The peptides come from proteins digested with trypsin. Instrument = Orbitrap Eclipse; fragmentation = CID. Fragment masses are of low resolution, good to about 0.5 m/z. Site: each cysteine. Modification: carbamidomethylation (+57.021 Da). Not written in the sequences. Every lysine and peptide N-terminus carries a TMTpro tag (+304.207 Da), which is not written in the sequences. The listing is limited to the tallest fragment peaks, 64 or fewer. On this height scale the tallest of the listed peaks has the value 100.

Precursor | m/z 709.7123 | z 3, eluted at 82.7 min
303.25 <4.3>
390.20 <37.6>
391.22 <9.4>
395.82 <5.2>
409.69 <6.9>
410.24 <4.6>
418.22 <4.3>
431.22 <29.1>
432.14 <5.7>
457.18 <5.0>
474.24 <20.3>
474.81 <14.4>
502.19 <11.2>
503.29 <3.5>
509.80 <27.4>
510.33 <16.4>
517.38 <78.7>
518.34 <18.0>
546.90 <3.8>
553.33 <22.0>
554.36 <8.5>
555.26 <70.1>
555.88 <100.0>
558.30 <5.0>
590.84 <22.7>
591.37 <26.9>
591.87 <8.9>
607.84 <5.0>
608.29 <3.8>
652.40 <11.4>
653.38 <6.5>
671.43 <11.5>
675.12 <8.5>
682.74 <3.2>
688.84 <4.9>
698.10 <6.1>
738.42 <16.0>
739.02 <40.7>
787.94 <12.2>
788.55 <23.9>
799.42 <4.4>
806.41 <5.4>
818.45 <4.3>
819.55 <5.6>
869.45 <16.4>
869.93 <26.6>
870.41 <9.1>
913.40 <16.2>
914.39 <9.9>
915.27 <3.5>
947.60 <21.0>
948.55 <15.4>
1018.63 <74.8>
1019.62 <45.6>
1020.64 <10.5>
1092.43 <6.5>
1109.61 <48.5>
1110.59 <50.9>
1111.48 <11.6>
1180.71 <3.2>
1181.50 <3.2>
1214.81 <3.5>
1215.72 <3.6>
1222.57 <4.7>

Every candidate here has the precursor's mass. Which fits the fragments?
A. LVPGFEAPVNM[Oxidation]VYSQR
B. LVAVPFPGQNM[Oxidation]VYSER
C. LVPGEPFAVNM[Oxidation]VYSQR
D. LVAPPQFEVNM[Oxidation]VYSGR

Choice A (LVPGFEAPVNM[Oxidation]VYSQR).

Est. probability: 99%
Annotated peaks:
303.25,y2
390.20,y3
391.22,y3 isotope
418.22,b1
457.18,y7^2
509.80,b7^2
517.38,b2
518.34,b2 isotope
553.33,y4
554.36,y4 isotope
555.26,y9^2
558.30,b8^2
590.84,y10^2
607.84,b9^2
652.40,y5
671.43,b4
738.42,b11^2
787.94,b12^2
799.42,y6
818.45,b5
869.93,b13^2
913.40,y7
914.39,y7 isotope
947.60,b6
948.55,b6 isotope
1018.63,b7
1019.62,b7 isotope
1109.61,y9
1180.71,y10
1214.81,b9